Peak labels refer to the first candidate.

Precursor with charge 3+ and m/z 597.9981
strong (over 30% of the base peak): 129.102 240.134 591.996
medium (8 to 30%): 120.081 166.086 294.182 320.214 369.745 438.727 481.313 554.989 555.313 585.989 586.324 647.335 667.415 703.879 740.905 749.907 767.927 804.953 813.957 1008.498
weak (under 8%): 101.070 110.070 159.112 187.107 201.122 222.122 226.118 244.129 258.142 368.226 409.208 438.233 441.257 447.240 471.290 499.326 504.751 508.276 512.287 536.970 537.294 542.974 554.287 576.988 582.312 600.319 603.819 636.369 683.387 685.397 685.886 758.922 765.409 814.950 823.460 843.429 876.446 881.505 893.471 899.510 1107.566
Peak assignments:
parent-H2O+++	591.996
b(2)-H2O	240.134
immonium F	120.081
y(13)++	767.927
y(1)	166.086
y(12)++	703.879
y(11)++	647.335
y(8)	1008.498
b(13)-H2O++	740.905
b(14)++	813.957
y(2)	294.182
b(4)-H2O	481.313
y(14)+++	554.989
b(6)-H2O	667.415
b(14)-H2O++	804.953
b(13)++	749.907
y(7)-NH3++	438.727
b(3)-H2O	368.226
y(3)	409.208
y(5)	636.369
y(6)	765.409
b(4)	499.326
y(9)++	554.287
y(9)	1107.566
y(8)++	504.751
y(4)	508.276
y(7)	893.471
internal SV	187.107
internal SV-CO	159.112
b(8)-H2O++	441.257
y(7)++	447.240
immonium Q	101.070
b(12)-H2O++	683.387
internal KVDK	471.290
b(8)	899.510
b(8)-H2O	881.505
b(2)	258.142
internal DK	244.129
y(10)++	603.819
y(7)-NH3	876.446
y(7)-H2O++	438.233
y(14)-NH3++	823.460
internal LS	201.122
y(13)+++	512.287
y(13)-H2O++	758.922
Peptide call: Q[Deamidated]KKLSVVDQEKVDKF
Certainty: very strong, 99%
Mods: deamidation on Q1; Formula: C80H134N20O26; Mass error: -3.0 ppm; Intensity explained: 72%; Backbone bonds with an ion: 14 of 14; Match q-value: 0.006; Source protein: Beta-enolase (ENO3, P13929); Residues: 79-93; Taxon: Homo sapiens; Measured neutral mass: 1790.972 Da

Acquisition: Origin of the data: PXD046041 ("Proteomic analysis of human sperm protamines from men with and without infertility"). Sample origin: Homo sapiens. Hypotonic sperm lysis, reduction/alkylation, HCl acid extraction and TCA precipitation of protamines; SDS-PAGE protamine 1/2 bands digested with trypsin, chymotrypsin or elastase; nanoLC C18 30 min gradient, Orbitrap Fusion Lumos data-dependent MS/MS. Sample conditions: material: sperm; extract: acid-extracted protamines, gel bands of protamine 1 and 2. The digesting enzyme was chymotrypsin. The instrument was Orbitrap Fusion Lumos.